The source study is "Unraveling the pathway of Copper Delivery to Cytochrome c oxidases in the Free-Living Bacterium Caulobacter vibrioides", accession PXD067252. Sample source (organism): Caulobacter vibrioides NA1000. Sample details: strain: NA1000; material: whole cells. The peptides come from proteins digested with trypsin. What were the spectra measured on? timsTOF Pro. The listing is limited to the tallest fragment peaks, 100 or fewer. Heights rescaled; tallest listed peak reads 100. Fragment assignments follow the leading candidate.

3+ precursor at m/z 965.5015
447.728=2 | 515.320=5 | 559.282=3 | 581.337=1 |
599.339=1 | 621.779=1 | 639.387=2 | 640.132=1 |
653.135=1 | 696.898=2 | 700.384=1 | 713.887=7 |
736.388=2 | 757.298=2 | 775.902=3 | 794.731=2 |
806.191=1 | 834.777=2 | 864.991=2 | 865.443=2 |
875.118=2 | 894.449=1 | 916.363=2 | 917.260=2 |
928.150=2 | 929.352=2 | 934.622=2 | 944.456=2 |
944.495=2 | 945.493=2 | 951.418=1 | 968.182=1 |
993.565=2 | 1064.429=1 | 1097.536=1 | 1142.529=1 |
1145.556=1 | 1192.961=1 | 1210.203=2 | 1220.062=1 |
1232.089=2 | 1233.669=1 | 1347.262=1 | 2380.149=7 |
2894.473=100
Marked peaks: 515.320 is y5, 713.887 is y13²⁺, 599.339 is b6, 736.388 is b7, 865.443 is b8, 2380.149 is b21, 581.337 is b6-H2O, 2894.473 is precursor
Rank 1: LVADTVHEQM[Oxidation]SQLPPTTRPFDPITGK
Match confidence: 60%
Alternative assignments: none
Neutral mass: 2893.483 Da